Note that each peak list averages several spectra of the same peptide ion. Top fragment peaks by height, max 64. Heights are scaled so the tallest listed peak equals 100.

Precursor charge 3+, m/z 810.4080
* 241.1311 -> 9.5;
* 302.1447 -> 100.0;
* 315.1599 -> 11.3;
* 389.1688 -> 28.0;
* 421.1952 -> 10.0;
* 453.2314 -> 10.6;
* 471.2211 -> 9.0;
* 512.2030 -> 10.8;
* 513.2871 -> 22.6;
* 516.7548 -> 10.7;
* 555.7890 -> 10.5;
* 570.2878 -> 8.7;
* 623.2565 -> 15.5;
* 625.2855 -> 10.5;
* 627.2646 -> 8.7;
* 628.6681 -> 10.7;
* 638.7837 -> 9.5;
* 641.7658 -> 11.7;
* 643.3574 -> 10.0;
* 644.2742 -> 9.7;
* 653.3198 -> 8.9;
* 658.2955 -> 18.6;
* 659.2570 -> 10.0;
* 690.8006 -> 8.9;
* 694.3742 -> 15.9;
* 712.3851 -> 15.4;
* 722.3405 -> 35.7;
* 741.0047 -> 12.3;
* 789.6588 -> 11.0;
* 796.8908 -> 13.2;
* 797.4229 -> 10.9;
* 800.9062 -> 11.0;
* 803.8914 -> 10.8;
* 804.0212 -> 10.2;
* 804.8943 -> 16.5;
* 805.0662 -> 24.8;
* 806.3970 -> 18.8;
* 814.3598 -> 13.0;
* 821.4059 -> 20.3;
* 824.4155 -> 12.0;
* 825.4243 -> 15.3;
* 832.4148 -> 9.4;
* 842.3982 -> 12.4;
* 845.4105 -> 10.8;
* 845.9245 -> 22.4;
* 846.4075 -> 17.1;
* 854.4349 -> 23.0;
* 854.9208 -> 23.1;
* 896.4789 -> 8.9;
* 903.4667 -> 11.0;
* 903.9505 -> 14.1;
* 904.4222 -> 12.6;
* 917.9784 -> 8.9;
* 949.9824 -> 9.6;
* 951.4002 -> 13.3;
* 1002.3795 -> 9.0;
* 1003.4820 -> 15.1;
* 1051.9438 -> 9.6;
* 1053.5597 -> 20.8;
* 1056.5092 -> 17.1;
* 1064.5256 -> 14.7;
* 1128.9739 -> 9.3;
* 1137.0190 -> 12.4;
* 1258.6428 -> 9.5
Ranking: {"AGVSVVQAVGNAGPDANTVVSFSPW": "very likely"}
Mods: none
Molecular formula: C108H165N29O35
Calculated monoisotopic mass: 2428.2023 Da
Assignments: y2 302.1447, y3 389.1688, y6 722.3405, y7 821.4059, b4 315.1599, b6 513.2871, b8 712.3851, b12 1053.5597, y8-18 904.4222, b8-18 694.3742, internal-VSFS 421.1952

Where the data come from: The material is from Zea mays. Fragmentation was carried out by CID.